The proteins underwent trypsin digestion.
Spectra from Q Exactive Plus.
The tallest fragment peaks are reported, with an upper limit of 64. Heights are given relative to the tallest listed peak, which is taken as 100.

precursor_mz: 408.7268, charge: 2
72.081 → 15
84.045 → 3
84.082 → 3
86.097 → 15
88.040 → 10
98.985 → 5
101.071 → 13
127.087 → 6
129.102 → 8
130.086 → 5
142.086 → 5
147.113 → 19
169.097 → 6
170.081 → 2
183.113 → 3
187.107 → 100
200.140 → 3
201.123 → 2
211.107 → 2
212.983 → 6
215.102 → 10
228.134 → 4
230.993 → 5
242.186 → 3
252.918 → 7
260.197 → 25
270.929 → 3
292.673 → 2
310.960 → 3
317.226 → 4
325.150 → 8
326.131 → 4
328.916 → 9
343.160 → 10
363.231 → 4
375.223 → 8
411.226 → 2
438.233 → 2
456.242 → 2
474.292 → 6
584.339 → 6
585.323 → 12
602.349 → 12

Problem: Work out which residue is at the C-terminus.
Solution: Lysine [K].

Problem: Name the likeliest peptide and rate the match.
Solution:
  DVQVDIK, 0.99

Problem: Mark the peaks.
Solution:
72.081 Imm-V
84.045 Imm-Q-NH3
84.082 Imm-K-NH3
86.097 Imm-L/I
88.040 a1
101.071 Imm-Q
129.102 y1-H2O
130.086 y1-NH3
147.113 y1
187.107 a2
200.140 int VQ-CO
215.102 b2
228.134 int VQ
242.186 y2-H2O
260.197 y2
292.673 y5-H2O²⁺
325.150 b3-H2O
326.131 b3-NH3
343.160 b3
375.223 y3
456.242 int QVDI
474.292 y4
584.339 y5-H2O
585.323 y5-NH3
602.349 y5